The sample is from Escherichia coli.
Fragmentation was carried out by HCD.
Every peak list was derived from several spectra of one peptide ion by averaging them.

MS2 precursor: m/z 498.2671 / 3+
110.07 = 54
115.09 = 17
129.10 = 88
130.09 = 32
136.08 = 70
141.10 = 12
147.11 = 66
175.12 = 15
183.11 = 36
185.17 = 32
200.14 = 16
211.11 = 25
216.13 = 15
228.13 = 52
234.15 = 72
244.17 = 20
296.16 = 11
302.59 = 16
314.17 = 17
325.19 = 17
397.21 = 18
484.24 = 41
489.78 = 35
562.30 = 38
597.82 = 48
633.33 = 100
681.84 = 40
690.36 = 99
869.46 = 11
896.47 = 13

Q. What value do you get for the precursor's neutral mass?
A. It comes to 1491.779 Da, via (m/z − 1.00728) × 3.

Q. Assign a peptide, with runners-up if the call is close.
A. INAAARQNGISYSK - 99%

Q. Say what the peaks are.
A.
129.10: y(1)-H2O+
130.09: y(1)-NH3+
136.08: Y immonium
147.11: y(1)+
200.14: a(2)+
211.11: b(2)-NH3+
216.13: y(2)-H2O+
228.13: b(2)+
234.15: y(2)+
397.21: y(3)+
484.24: y(4)+
562.30: y(10)++
597.82: y(11)++
633.33: y(12)++
681.84: y(13)-NH3++
690.36: y(13)++
896.47: b(9)+

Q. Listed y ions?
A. y1, y2, y3, y4, y10, y11, y12 and y13.

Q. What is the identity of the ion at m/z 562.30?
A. m/z 562.30 is due to y(10)++, that is, the last 10 residues (ARQNGISYSK), charge 2+.

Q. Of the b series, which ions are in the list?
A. b2 and b9.